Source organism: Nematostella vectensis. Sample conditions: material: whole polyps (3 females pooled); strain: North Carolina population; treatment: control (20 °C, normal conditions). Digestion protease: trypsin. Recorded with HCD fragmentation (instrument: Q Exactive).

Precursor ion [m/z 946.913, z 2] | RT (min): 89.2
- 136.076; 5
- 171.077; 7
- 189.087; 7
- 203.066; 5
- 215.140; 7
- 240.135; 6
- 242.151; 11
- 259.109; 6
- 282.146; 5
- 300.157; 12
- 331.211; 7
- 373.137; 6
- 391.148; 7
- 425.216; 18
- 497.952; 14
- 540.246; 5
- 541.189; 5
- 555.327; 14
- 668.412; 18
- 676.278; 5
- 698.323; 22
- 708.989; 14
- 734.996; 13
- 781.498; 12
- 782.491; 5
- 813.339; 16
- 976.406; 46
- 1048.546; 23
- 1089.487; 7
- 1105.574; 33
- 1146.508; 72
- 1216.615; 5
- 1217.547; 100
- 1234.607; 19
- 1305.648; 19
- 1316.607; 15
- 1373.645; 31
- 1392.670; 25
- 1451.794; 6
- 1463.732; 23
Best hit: STSDEGVAGLYDSADSYR (fairly high, 90%)
Formula: C78H117N21O34
Monoisotopic mass: 1891.8072 Da
Matched intensity: 54%
Bond coverage: 11 of 17
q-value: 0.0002
Protein: Uncharacterized protein (NEMVEDRAFT_v1g90669, A7RR81)
Precursor neutral mass: 1891.811 Da
Ions assigned: 136.076 [imm Y]; 171.077 [b2-H2O]; 189.087 [b2]; 203.066 [int SD]; 242.151 [int AGL]; 373.137 [b4-H2O]; 391.148 [b4]; 425.216 [y3]; 540.246 [y4]; 676.278 [b7]; 813.339 [y7]; 976.406 [y8]; 1089.487 [y9]; 1146.508 [y10]; 1217.547 [y11]; 1316.607 [y12]; 1373.645 [y13]